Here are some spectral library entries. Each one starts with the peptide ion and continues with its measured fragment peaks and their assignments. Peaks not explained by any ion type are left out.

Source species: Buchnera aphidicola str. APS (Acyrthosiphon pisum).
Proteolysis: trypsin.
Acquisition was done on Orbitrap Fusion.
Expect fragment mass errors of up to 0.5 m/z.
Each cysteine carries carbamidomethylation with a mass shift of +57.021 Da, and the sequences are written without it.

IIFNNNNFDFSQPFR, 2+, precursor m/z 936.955
120.2:72.5 [F immonium]
199.3:74.7 [a2]
227.3:53.5 [b2]
419.3:77.6 [y3]
781.5:86.2 [y6]
896.5:51.6 [y7]
1043.6:100.0 [y8]
Probability correct: 99%

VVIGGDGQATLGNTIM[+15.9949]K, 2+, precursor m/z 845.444
129.1:46.1 [y1-H2O]
147.1:23.7 [y1]
171.1:70.1 [a2]
199.2:100.0 [b2]
294.2:28.1 [y2]
389.3:16.7 [y3-H2O]
679.4:36.8 [y6]
746.6:26.3 [y15(2+)]
792.5:43.9 [y7]
893.6:28.9 [y8]
964.6:26.6 [y9]
1149.8:19.9 [y11]
1378.8:24.8 [y14 or b15-H2O]
Probability correct: 99%

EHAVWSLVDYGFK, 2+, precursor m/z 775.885
120.2:59.3 [F immonium]
129.1:51.3 [y1-H2O]
136.0:71.4 [Y immonium]
147.1:31.5 [y1]
249.1:87.1 [b2-H2O]
267.1:91.9 [b2]
320.1:49.5 [b3-H2O]
338.2:100.0 [b3]
351.4:47.0 [y3]
514.3:43.1 [y4]
629.4:43.8 [y5 or b11(2+)]
728.5:39.7 [y6]
1114.6:54.1 [y9]
1115.6:36.6 [y9+i]
Probability correct: 99%